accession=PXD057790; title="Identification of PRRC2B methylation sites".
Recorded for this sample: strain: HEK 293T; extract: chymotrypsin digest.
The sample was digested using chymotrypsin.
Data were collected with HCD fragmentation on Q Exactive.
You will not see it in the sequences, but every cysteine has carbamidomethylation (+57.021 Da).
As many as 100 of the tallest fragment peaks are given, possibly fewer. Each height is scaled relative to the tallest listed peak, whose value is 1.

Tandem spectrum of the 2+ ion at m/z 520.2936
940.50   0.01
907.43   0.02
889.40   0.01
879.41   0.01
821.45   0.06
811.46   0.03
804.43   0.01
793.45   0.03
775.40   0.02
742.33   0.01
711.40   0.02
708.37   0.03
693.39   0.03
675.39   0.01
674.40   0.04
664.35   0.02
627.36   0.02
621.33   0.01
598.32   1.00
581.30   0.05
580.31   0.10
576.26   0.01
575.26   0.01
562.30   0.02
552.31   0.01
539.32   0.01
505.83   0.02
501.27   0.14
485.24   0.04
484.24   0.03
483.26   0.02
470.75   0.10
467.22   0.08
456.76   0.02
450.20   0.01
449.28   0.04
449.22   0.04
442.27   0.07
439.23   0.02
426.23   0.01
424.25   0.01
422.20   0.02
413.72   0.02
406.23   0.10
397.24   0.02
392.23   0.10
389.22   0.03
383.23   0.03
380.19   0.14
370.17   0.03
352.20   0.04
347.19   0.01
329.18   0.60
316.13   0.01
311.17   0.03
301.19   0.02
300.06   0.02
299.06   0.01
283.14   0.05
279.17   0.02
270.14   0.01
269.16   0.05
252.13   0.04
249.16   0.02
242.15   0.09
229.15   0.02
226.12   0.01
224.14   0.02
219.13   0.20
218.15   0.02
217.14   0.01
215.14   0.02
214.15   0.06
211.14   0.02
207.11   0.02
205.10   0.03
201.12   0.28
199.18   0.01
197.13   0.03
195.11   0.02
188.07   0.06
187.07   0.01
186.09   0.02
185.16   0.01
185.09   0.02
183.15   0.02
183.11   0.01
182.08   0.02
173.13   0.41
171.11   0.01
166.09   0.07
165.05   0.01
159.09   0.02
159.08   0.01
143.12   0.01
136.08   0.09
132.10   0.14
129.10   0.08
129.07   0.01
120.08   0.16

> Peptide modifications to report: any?
No, nothing to report.

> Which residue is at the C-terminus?
Leucine or isoleucine, i.e. L/I.

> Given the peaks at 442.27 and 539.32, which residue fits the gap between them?
It works out to 97.05, which fits proline (P) (residue mass 97.05).

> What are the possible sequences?
SIQLPPGQSL [99%]

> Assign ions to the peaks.
598.32 (y6), 329.18 (b3), 173.13 (a2), 201.12 (b2), 219.13 (y2), 132.10 (y1), 501.27 (y5), 380.19 (PPGQ internal), 580.31 (y6-H2O), 242.15 (IQ internal), 467.22 (PPGQS internal), 442.27 (b4), 821.45 (b8), 214.15 (IQ-CO internal), 283.14 (PGQ internal), 252.13 (PPG internal), 311.17 (b3-H2O), 484.24 (y5-NH3), 370.17 (PGQS internal), 793.45 (a8), 693.39 (b7), 483.26 (y5-H2O), 183.15 (LP-CO internal), 195.11 (PP internal), 711.40 (y7), 186.09 (GQ internal), 301.19 (a3), 211.14 (LP internal), 424.25 (b4-H2O), 183.11 (b2-H2O), 804.43 (b8-NH3), 347.19 (y3), 539.32 (b5)

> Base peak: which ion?
Identity of m/z 598.32: y6 - the last 6 residues (PPGQSL), charge 1+.

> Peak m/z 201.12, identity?
m/z 201.12 represents b2, namely the first 2 residues (SI), charge 1+.